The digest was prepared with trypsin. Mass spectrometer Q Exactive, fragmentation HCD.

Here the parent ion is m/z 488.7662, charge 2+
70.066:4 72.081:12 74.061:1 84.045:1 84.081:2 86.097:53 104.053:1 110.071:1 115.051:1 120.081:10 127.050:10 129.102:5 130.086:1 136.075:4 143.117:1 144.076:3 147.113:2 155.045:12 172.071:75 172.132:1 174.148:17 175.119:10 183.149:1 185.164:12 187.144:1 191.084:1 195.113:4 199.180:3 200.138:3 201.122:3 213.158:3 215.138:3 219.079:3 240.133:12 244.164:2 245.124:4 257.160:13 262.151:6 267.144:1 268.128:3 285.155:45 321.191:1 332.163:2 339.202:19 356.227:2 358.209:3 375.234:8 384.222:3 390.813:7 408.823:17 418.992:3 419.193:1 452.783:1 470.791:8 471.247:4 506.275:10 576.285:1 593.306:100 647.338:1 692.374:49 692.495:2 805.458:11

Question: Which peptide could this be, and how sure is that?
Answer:
* GNLVSMLSR (prob. 99%)

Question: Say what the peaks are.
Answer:
- y5, 593.306
- b2, 172.071
- imm(L/I), 86.097
- y6, 692.374
- b3, 285.155
- a3, 257.160
- imm(V), 72.081
- internal LV-CO, 185.164
- b2-NH3, 155.045
- y7, 805.458
- y4, 506.275
- y1, 175.119
- y3, 375.234
- y2, 262.151
- y2-NH3, 245.124
- b4, 384.222
- internal LS, 201.122
- b3-NH3, 268.128
- internal SM, 219.079
- internal LV, 213.158
- a2, 144.076
- y3-NH3, 358.209
- a4, 356.227
- internal SML, 332.163
- imm(M), 104.053
- y5-NH3, 576.285
- internal SM-CO, 191.084
- b3-H2O, 267.144
- internal SMLS, 419.193

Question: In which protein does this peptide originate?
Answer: Putative inosine-5'-monophosphate dehydrogenase 1 (IMD1, P39567), residues 219 to 227; number of other genes with the same peptide: 3.